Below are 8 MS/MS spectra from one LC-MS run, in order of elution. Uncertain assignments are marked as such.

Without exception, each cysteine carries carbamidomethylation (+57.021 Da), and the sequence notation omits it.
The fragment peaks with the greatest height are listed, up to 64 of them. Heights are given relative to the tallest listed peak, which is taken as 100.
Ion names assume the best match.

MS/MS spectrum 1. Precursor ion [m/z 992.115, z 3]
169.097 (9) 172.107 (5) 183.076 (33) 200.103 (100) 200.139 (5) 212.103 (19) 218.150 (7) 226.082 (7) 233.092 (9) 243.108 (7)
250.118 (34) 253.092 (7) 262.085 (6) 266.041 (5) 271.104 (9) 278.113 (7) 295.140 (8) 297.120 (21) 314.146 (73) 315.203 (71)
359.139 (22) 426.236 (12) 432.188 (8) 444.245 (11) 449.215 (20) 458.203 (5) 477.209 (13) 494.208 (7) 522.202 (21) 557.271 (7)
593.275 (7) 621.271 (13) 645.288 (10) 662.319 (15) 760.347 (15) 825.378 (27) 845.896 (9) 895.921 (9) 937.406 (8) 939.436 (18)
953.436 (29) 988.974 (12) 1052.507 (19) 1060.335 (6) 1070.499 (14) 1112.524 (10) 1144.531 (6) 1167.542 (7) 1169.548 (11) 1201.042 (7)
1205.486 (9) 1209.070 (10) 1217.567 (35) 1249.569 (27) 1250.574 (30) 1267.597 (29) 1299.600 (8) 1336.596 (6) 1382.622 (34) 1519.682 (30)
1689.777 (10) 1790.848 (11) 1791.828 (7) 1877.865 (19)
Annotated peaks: [(218.150, "y2 +AK"), (315.203, "y3 +P"), (444.245, "y4 +E"), (662.319, "y5 +W(diox)"), (825.378, "y6 +Y"), (953.436, "y7 +Q"), (1052.507, "y8 +V"), (1267.597, "y10 +SQ"), (1382.622, "y11 +D"), (1519.682, "y12 +H"), (760.347, "y12(2+)"), (1689.777, "y14 +GL"), (1790.848, "y15 +T"), (895.921, "y15(2+)"), (1877.865, "y16 +S"), (939.436, "y16(2+)"), (988.974, "y17(2+) +V"), (1070.499, "y18(2+) +Y"), (1201.042, "y20(2+) +NM(ox)"), (1249.569, "y21(2+) +P"), (200.103, "b2 +AQ"), (314.146, "b3 +N"), (477.209, "b4 +Y"), (200.139, "y2-H2O"), (426.236, "y4-H2O"), (645.288, "y5-NH3"), (1250.574, "y10-NH3"), (1217.567, "y21-CH4SO(2+)"), (183.076, "b2-NH3"), (297.120, "b3-NH3"), (172.107, "a2"), (449.215, "a4"), (169.097, "internal-PA"), (212.103, "internal-PN"), (243.108, "internal-QN"), (250.118, "internal-NY-CO"), (253.092, "internal-HD"), (262.085, "internal-NM(ox)"), (278.113, "internal-NY"), (359.139, "internal-PNM(ox)"), (522.202, "internal-YPNM(ox)"), (621.271, "internal-PNM(ox)YV")]
Top candidate: AQNYPNM(ox)YVSTGLHDSQVQYW(diox)EPAK
Chance of being right: 90%
Alternatives: none close
Bonds covered: 19 of 24
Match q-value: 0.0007
Observed mass: 2973.323 Da
Order not shown by the fragments: A1-Q2, N6-M7, G12-L13, S16-Q17, A24-K25

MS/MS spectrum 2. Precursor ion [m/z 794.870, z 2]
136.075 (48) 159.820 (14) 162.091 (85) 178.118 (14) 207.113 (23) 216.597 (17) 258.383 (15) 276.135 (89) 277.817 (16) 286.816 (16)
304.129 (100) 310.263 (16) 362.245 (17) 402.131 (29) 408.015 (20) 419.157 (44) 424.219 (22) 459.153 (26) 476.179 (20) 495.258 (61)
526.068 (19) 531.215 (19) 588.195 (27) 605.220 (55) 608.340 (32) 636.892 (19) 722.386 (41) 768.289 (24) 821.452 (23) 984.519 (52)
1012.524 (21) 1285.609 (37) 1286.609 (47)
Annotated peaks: [(424.219, "y3 +NYK"), (495.258, "y4 +A"), (608.340, "y5 +I"), (722.386, "y6 +N"), (821.452, "y7 +V"), (984.519, "y8 +Y"), (1285.609, "y11 +DGE"), (304.129, "b2 +(+26)-YN"), (419.157, "b3 +D"), (476.179, "b4 +G"), (605.220, "b5 +E"), (768.289, "b6 +Y"), (402.131, "b3-NH3"), (459.153, "b4-NH3"), (588.195, "b5-NH3"), (162.091, "a1"), (276.135, "a2"), (136.075, "immonium Y"), (1286.609, "y11 13C")]
Top candidate: (+26)-YNDGEYVNIANYK
Chance of being right: 85%
Alternatives: none close
Bonds covered: 9 of 12
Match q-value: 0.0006
Observed mass: 1587.725 Da
Order not shown by the fragments: Y1-N2, N11-K13

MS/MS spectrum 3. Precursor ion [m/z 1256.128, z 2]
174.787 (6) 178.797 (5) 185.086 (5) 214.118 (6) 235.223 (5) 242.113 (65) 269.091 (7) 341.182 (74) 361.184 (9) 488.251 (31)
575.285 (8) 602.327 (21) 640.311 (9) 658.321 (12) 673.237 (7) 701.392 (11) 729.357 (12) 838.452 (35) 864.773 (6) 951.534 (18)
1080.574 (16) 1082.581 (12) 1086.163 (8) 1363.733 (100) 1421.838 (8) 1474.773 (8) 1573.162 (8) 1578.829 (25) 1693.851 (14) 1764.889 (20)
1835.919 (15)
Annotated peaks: [(361.184, "y3 +GER"), (602.327, "y5 +LQ"), (701.392, "y6 +V"), (838.452, "y7 +H"), (951.534, "y8 +I"), (1080.574, "y9 +E"), (1363.733, "y12 +PSV"), (1578.829, "y14 +SQ"), (1693.851, "y15 +D"), (1764.889, "y16 +A"), (1835.919, "y17 +A"), (242.113, "b2 +(+26)-SQ"), (341.182, "b3 +V"), (488.251, "b4 +F"), (575.285, "b5 +S"), (1474.773, "y13-NH3"), (658.321, "b6-H2O"), (729.357, "b7-H2O"), (214.118, "a2")]
Top candidate: (+26)-SQVFSTAADSQPSVEIHVLQGER
Chance of being right: 90%
Alternatives: none close
Bonds covered: 15 of 22
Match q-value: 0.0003
Observed mass: 2510.241 Da
Order not shown by the fragments: S1-Q2, S10-Q11, P12-V14, L19-Q20, G21-R23

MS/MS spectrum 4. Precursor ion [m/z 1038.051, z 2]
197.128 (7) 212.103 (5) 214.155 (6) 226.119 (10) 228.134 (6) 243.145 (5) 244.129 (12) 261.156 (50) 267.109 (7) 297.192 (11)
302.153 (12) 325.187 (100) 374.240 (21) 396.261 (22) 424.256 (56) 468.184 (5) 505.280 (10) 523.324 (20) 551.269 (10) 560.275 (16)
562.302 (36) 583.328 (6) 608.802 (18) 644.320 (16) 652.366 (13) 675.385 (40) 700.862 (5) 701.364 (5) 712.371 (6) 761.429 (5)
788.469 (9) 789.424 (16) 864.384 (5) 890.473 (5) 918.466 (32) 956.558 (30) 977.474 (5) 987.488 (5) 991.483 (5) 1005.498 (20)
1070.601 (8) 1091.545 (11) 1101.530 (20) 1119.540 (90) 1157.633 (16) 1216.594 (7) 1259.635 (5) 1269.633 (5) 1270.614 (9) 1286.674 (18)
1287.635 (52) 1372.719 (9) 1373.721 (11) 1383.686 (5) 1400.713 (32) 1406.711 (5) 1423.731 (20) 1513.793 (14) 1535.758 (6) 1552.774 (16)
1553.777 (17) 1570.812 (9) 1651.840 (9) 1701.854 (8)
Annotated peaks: [(261.156, "y2 +NK"), (374.240, "y3 +I"), (505.280, "y4 +M"), (562.302, "y5 +G"), (675.385, "y6 +L"), (788.469, "y7 +I"), (956.558, "y9 +PA"), (1070.601, "y10 +N"), (1157.633, "y11 +S"), (1286.674, "y12 +E"), (1423.731, "y13 +H"), (712.371, "y13(2+)"), (1552.774, "y14 +E"), (1651.840, "y15 +V"), (197.128, "b2 +(+26)-LG"), (325.187, "b3 +Q"), (424.256, "b4 +V"), (523.324, "b5 +V"), (652.366, "b6 +E"), (789.424, "b7 +H"), (918.466, "b8 +E"), (1005.498, "b9 +S"), (1119.540, "b10 +N"), (560.275, "b10(2+)"), (1216.594, "b11 +P"), (608.802, "b11(2+)"), (1287.635, "b12 +A"), (644.320, "b12(2+)"), (1400.713, "b13 +I"), (700.862, "b13(2+)"), (1513.793, "b14 +L"), (1570.812, "b15 +G"), (1701.854, "b16 +M"), (243.145, "y2-H2O"), (244.129, "y2-NH3"), (1406.711, "y13-NH3"), (1535.758, "y14-NH3"), (987.488, "b9-H2O"), (1101.530, "b10-H2O"), (551.269, "b10-H2O(2+)"), (1270.614, "b12-NH3"), (1383.686, "b13-NH3"), (297.192, "a3"), (396.261, "a4"), (761.429, "a7"), (890.473, "a8"), (1091.545, "a10"), (1259.635, "a12"), (1372.719, "a13"), (212.103, "internal-NP"), (228.134, "internal-QV"), (267.109, "internal-EH"), (302.153, "internal-LGM"), (468.184, "internal-HESN"), (583.328, "internal-PAILGM"), (701.364, "b13(2+) 13C"), (1373.721, "a13 13C"), (1553.777, "y14 13C")]
Top candidate: (+26)-LGQVVEHESNPAILGMINK
Chance of being right: 80%
Alternatives: none close
Observed mass: 2074.087 Da

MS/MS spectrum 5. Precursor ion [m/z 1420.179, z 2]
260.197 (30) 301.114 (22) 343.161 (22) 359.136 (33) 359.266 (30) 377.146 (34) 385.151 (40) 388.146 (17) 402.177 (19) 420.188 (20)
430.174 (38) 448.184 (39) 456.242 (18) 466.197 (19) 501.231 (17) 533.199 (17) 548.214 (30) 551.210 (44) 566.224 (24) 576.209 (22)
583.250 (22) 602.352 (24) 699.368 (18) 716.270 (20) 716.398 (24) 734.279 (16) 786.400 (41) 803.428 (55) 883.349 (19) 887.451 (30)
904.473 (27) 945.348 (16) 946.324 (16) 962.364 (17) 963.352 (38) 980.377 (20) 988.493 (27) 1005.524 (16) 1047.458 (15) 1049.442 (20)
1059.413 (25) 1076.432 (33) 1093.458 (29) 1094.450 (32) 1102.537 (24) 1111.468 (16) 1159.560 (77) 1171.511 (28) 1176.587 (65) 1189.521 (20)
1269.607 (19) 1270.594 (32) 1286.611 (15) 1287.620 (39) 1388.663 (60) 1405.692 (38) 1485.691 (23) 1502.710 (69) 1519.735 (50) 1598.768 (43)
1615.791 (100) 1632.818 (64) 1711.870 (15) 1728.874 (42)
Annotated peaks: nothing assigned
Top candidate: no reliable match
Observed mass: 2838.343 Da

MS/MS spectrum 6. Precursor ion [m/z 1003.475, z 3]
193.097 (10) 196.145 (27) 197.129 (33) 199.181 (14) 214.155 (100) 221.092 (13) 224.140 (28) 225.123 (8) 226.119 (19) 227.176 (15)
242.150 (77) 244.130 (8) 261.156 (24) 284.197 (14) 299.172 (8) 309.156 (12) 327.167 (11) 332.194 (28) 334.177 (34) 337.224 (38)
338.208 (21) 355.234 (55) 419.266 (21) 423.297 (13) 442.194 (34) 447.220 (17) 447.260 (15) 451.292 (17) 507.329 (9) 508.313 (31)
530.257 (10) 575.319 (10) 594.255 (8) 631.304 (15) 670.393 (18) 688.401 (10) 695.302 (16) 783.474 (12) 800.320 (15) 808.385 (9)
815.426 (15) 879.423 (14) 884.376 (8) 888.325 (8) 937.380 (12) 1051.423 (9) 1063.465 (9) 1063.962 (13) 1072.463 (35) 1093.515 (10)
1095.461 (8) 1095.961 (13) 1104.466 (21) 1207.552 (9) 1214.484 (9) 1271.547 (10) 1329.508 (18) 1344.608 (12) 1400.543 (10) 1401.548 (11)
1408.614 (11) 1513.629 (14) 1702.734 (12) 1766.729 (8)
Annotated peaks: [(261.156, "y2 +NK"), (332.194, "y3 +A"), (447.220, "y4 +D"), (594.255, "y5 +M(ox)"), (695.302, "y6 +T"), (808.385, "y7 +L"), (879.423, "y8 +A"), (1271.547, "y11 +NYD"), (1408.614, "y12 +H"), (1766.729, "y15 +GWD"), (1104.466, "y20(2+)"), (242.150, "b2 +QI"), (355.234, "b3 +L"), (688.401, "b6 +IGY"), (244.130, "y2-NH3"), (530.257, "y5-CH4SO"), (631.304, "y6-CH4SO"), (815.426, "y8-CH4SO"), (1093.515, "y10-CH4SO"), (1207.552, "y11-CH4SO"), (1344.608, "y12-CH4SO"), (1702.734, "y15-CH4SO"), (1072.463, "y20-CH4SO(2+)"), (1095.461, "y20-H2O(2+)"), (1095.961, "y20-NH3(2+)"), (224.140, "b2-H2O"), (225.123, "b2-NH3"), (337.224, "b3-H2O"), (338.208, "b3-NH3"), (451.292, "b4-NH3"), (507.329, "b5-H2O"), (508.313, "b5-NH3"), (670.393, "b6-H2O"), (783.474, "b7-H2O"), (214.155, "a2"), (193.097, "internal-GY-CO"), (199.181, "internal-IL-CO"), (221.092, "internal-GY"), (226.119, "internal-PGA"), (227.176, "internal-IL"), (284.197, "internal-LIG"), (327.167, "internal-PGAT"), (334.177, "internal-IGY"), (442.194, "internal-PGATN(deam)"), (447.260, "internal-LIGY")]
Top candidate: QILIGYIPGATN(deam)GWDHNYDALTM(ox)DANK
Chance of being right: 85%
Alternatives: none close
Bonds covered: 14 of 26
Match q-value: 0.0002
Observed mass: 3007.403 Da
Order not shown by the fragments: Q1-I2, I4-Y6, P8-N12, G13-D15, N17-D19, N26-K27

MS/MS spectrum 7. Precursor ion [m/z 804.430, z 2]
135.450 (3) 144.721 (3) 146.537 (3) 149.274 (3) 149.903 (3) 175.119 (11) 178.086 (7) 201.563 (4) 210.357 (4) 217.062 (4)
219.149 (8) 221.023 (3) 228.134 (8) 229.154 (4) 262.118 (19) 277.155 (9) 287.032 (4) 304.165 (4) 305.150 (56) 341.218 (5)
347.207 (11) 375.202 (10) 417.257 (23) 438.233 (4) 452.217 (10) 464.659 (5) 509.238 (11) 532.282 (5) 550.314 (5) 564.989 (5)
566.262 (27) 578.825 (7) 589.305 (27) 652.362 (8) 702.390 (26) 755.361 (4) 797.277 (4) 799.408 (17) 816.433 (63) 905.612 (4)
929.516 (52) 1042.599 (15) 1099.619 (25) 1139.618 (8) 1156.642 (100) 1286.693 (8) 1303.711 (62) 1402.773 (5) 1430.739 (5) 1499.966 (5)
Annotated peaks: [(175.119, "y1 +R"), (417.257, "y3 +NK"), (532.282, "y4 +D"), (589.305, "y5 +G"), (702.390, "y6 +L"), (816.433, "y7 +N"), (929.516, "y8 +I"), (1042.599, "y9 +L"), (1099.619, "y10 +G"), (550.314, "y10(2+)"), (1156.642, "y11 +G"), (578.825, "y11(2+)"), (1303.711, "y12 +F"), (652.362, "y12(2+)"), (1402.773, "y13 +V"), (305.150, "b2 +(ac)-YV"), (452.217, "b3 +F"), (509.238, "b4 +G"), (566.262, "b5 +G"), (799.408, "y7-NH3"), (1139.618, "y11-NH3"), (1286.693, "y12-NH3"), (178.086, "a1"), (277.155, "a2"), (228.134, "internal-IN"), (262.118, "internal-FGG"), (304.165, "internal-VFG"), (341.218, "internal-LIN"), (375.202, "internal-FGGL")]
Top candidate: (ac)-YVFGGLINLGDNKR
Chance of being right: 85%
Alternatives: none close
Bonds covered: 12 of 13
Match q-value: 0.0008
Observed mass: 1606.845 Da
Order not shown by the fragments: N12-K13

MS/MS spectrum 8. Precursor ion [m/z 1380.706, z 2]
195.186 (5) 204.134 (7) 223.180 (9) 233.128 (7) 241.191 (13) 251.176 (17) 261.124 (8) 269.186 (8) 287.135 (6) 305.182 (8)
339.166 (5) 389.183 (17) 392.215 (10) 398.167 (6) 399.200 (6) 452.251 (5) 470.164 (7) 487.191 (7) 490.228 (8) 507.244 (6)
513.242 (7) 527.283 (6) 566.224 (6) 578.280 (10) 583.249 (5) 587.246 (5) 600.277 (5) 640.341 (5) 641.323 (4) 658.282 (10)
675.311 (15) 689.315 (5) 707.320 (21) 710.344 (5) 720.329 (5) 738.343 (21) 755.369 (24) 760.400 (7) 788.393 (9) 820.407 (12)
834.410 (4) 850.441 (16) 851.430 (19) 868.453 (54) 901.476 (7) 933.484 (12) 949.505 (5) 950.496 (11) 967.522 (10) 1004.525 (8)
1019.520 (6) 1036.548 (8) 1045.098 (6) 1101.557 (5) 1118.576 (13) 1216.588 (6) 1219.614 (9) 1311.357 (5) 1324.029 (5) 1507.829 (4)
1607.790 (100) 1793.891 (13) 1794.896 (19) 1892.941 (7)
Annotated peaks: [(204.134, "y2 +GK"), (305.182, "y3 +T"), (392.215, "y4 +S"), (507.244, "y5 +D"), (578.280, "y6 +A"), (707.320, "y7 +E"), (820.407, "y8 +I"), (933.484, "y9 +L"), (1004.525, "y10 +A"), (1118.576, "y11 +N"), (1219.614, "y12 +T"), (1607.790, "y15 +PYQ"), (1793.891, "y17 +SV"), (269.186, "b2 +(ac)-IL"), (527.283, "b5 +SNG"), (641.323, "b6 +N"), (755.369, "b7 +N"), (868.453, "b8 +L"), (967.522, "b9 +V"), (689.315, "y7-H2O"), (251.176, "b2-H2O"), (452.251, "b4-H2O"), (738.343, "b7-NH3"), (850.441, "b8-H2O"), (851.430, "b8-NH3"), (949.505, "b9-H2O"), (950.496, "b9-NH3"), (1036.548, "b10-H2O"), (241.191, "a2"), (233.128, "internal-PY-CO"), (261.124, "internal-PY"), (287.135, "internal-TNA"), (389.183, "internal-PYQ"), (399.200, "internal-GNNL"), (490.228, "internal-PYQT"), (675.311, "internal-PYQTNA"), (1794.896, "y17 13C")]
Top candidate: (ac)-ILSNGNNLVSVPYQTNALIEADSTGK
Chance of being right: 75%
Alternatives: none close
Observed mass: 2759.397 Da

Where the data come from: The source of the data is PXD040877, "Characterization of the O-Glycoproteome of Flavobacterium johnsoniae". The sample was obtained from Flavobacterium johnsoniae UW101. Experimental condition: strain: UW101; extract: SDS-PAGE gel bands, trypsin digest. Proteins were proteolysed with trypsin. Analysis was carried out on Orbitrap Fusion Lumos.